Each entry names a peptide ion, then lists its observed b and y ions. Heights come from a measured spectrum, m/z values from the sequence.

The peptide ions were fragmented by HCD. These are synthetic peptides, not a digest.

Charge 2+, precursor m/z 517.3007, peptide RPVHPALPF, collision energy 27
[
166.086 : 531 [y1+]
263.139 : 999 [y2+]
294.174 : 16 [b5++]
329.693 : 308 [b6++]
353.230 : 12 [b3+]
376.223 : 106 [y3+]
386.235 : 305 [b7++]
434.761 : 27 [b8++]
490.288 : 172 [b4+]
544.313 : 45 [y5+]
658.378 : 172 [b6+]
771.462 : 940 [b7+]
780.440 : 22 [y7+]
]

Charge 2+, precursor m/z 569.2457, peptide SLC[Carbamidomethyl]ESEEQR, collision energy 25
[
175.119 : 38 [y1+]
201.123 : 240 [b2+]
303.178 : 52 [y2+]
361.154 : 125 [b3+]
432.220 : 58 [y3+]
469.188 : 999 [y7++]
490.197 : 48 [b4+]
525.730 : 69 [y8++]
561.263 : 81 [y4+]
577.229 : 13 [b5+]
648.295 : 316 [y5+]
706.271 : 7 [b6+]
777.337 : 355 [y6+]
835.314 : 8 [b7+]
937.368 : 632 [y7+]
963.372 : 6 [b8+]
1050.452 : 3 [y8+]
]

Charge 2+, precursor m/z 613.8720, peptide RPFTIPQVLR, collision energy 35
[
175.119 : 718 [y1+]
288.203 : 23 [y2+]
356.711 : 43 [b6++]
401.230 : 12 [b3+]
420.740 : 94 [b7++]
470.274 : 24 [b8++]
502.277 : 61 [b4+]
515.330 : 18 [y4+]
526.816 : 37 [b9++]
535.821 : 61 [y9++]
612.383 : 422 [y5+]
615.361 : 405 [b5+]
712.414 : 12 [b6+]
725.467 : 111 [y6+]
826.515 : 178 [y7+]
840.473 : 351 [b7+]
939.541 : 258 [b8+]
973.583 : 191 [y8+]
1052.625 : 267 [b9+]
1070.636 : 999 [y9+]
]